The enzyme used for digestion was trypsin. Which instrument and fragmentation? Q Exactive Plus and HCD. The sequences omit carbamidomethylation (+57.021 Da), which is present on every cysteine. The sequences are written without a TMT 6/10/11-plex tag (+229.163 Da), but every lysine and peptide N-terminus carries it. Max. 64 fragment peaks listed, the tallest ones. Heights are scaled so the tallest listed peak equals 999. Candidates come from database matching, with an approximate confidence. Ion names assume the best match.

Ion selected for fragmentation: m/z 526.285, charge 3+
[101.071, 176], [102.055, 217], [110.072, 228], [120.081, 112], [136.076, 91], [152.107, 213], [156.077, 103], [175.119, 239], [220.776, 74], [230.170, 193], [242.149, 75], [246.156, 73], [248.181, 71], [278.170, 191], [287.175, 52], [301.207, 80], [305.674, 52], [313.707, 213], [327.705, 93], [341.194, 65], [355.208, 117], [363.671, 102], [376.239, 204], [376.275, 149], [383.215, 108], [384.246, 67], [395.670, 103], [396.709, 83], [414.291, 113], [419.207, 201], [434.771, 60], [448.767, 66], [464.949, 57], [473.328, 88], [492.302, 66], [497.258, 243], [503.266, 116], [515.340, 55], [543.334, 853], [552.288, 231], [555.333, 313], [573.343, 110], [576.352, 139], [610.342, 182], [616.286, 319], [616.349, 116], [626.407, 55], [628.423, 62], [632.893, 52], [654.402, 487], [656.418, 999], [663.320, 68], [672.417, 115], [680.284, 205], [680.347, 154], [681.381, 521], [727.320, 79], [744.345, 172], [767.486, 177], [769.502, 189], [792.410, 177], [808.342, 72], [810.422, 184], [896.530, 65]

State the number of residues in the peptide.
The peptide has 12 residues.

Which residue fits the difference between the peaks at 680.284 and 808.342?
Gap 128.058: glutamine (Q), residue mass 128.059.

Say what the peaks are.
[(175.119, "y1"), (419.207, "y3"), (680.284, "y6"), (808.342, "y7"), (301.207, "b1"), (414.291, "b2"), (543.334, "b3"), (656.418, "b4"), (769.502, "b5"), (355.208, "y3-CH4SO"), (616.286, "y6-CH4SO"), (744.345, "y7-CH4SO"), (515.340, "a3"), (628.423, "a4"), (101.071, "immonium Q"), (102.055, "immonium E"), (230.170, "whole tag")]

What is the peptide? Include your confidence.
AIELLQGGM[+15.9949]PM[+15.9949]R
Confidence in the match: 99%